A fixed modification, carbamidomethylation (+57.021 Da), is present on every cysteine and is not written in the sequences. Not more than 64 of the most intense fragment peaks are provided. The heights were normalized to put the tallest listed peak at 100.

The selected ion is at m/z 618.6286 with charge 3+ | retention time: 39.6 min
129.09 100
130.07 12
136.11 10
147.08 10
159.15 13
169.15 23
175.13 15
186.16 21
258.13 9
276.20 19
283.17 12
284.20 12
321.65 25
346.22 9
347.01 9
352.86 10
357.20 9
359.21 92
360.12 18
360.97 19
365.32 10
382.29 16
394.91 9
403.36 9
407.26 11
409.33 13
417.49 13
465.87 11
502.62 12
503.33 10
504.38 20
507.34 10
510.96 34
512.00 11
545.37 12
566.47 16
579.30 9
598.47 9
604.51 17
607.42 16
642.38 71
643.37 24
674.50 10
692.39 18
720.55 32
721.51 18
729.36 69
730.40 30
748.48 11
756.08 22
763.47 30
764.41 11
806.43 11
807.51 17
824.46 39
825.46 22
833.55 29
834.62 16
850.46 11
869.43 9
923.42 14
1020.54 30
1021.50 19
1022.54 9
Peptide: [Carbamyl]-DGKYDLDFKSPADPSR 55% or DGKYDLDFK[Carbamyl]SPADPSR 30%
Protein match: Gamma-enolase (Eno2, P17183)
Position in protein: 254-269
Organism: Mus musculus
Measured neutral mass: 1852.864 Da
Peak labels, assuming the first: Imm-Y = 136.11; b1 = 159.15; y1 = 175.13; y3 = 359.21; y3 isotope = 360.12; y7^2 = 365.32; y9^2 = 502.62; b4 = 507.34; y5 = 545.37; y6 = 642.38; y6 isotope = 643.37; y12^2 = 674.50; y7 = 729.36; y7 isotope = 730.40; b13^2 = 748.48; y13^2 = 756.08; b7 = 850.46

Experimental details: Organism of origin: Mus musculus. The sample was digested using trypsin. The fragmentation method was HCD, and the measurements were made on Orbitrap Fusion ETD. MS2 resolution: low (0.5 m/z tolerance).